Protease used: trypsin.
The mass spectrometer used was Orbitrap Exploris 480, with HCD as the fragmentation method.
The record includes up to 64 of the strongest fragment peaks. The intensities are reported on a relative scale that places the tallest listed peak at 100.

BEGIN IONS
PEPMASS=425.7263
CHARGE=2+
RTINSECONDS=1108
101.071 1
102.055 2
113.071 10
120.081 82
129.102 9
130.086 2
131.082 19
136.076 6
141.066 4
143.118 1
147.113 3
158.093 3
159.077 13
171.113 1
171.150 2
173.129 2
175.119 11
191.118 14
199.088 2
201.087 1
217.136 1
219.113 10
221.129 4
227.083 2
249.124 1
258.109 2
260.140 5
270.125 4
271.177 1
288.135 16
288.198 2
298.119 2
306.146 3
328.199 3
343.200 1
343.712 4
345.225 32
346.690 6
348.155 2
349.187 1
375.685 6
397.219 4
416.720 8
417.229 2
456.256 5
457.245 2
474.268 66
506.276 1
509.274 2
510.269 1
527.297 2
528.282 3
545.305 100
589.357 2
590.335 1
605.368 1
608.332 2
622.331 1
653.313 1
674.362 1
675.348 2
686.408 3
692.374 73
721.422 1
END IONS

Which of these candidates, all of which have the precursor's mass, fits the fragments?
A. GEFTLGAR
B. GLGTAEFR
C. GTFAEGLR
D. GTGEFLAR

C

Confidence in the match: secure
Peaks accounted for:
mz,ion
175.119,y1
345.225,y3
474.268,y4
545.305,y5
692.374,y6
346.690,y6++
397.219,y7++
159.077,b2
306.146,b3
158.093,y1-NH3
271.177,y2-NH3
328.199,y3-NH3
456.256,y4-H2O
457.245,y4-NH3
527.297,y5-H2O
528.282,y5-NH3
674.362,y6-H2O
675.348,y6-NH3
141.066,b2-H2O
288.135,b3-H2O
131.082,a2
416.720,p-H2O++
143.118,internal GL-CO
171.113,internal GL
191.118,internal FA-CO
201.087,internal AE
219.113,internal FA
221.129,internal TF-CO
249.124,internal TF
258.109,internal AEG
348.155,internal FAE
102.055,imm E
120.081,imm F